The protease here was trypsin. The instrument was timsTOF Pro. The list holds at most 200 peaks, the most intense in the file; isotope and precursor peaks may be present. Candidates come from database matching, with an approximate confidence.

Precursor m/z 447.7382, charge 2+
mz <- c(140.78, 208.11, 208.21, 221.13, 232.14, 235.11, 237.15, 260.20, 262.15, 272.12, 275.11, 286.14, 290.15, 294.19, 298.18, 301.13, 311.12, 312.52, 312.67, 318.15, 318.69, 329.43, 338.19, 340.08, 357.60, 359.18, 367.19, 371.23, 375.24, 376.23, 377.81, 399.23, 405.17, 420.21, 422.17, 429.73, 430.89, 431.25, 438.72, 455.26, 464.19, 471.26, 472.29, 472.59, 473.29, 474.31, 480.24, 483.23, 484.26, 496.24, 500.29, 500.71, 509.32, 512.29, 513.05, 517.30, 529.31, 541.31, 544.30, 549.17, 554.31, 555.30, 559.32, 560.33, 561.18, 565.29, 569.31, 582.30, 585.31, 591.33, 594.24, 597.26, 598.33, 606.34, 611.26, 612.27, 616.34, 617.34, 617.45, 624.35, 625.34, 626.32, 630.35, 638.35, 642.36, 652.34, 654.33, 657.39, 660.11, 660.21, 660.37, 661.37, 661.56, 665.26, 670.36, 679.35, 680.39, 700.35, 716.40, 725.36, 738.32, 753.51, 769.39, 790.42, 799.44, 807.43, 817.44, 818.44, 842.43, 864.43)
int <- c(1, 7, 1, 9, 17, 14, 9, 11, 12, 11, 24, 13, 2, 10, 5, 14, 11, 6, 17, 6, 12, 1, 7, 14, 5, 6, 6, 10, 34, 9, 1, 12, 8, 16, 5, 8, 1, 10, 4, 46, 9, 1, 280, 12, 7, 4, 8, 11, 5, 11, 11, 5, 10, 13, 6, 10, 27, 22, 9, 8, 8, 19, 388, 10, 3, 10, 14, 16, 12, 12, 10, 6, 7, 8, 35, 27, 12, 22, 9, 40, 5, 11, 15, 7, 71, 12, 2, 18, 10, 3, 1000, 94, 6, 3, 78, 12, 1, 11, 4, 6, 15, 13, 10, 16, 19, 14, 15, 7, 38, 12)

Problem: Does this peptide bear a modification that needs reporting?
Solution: The answer is no.

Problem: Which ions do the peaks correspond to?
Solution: 262.15 y2 +SR, 375.24 y3 +L, 472.29 y4 +P, 559.32 y5 +S, 660.37 y6 +T, 807.43 y7 +F, 455.26 y4-NH3, 541.31 y5-H2O, 642.36 y6-H2O, 790.42 y7-NH3, 318.15 b3-H2O, 405.17 b4-H2O, 438.72 p-H2O(2+), 286.14 internal-TSP, 298.18 internal-SPL, 399.23 internal-TSPL, 473.29 y4 M+1, 560.33 y5 M+1, 661.37 y6 M+1

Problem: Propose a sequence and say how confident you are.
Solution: SFTSPLSR
Assignment confidence: 0.99
Alternatives: n/a

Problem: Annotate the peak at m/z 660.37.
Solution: The ion y6 accounts for m/z 660.37: the last 6 residues (TSPLSR), charge 1+.